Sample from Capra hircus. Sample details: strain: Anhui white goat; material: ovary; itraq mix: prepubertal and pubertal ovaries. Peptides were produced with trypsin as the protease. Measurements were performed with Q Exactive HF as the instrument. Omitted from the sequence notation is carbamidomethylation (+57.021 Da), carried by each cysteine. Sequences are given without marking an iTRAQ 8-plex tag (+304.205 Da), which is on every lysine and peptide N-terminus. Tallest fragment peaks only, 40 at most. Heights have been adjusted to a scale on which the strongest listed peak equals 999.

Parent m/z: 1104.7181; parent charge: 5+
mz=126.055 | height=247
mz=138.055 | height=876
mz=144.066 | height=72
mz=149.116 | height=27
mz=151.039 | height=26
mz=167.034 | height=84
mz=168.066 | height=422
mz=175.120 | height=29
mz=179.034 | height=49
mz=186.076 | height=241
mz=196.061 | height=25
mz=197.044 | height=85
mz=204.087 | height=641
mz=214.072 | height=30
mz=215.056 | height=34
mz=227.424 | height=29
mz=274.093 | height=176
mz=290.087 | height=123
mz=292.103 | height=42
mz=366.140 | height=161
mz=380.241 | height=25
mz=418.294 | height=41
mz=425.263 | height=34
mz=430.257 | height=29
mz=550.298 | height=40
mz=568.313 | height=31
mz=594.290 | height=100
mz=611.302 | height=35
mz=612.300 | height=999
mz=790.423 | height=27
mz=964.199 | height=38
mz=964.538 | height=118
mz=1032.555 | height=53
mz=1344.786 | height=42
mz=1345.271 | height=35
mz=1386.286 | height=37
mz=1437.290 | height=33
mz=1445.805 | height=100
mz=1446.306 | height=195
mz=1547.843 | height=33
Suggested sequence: unassigned
Observed mass: 5518.554 Da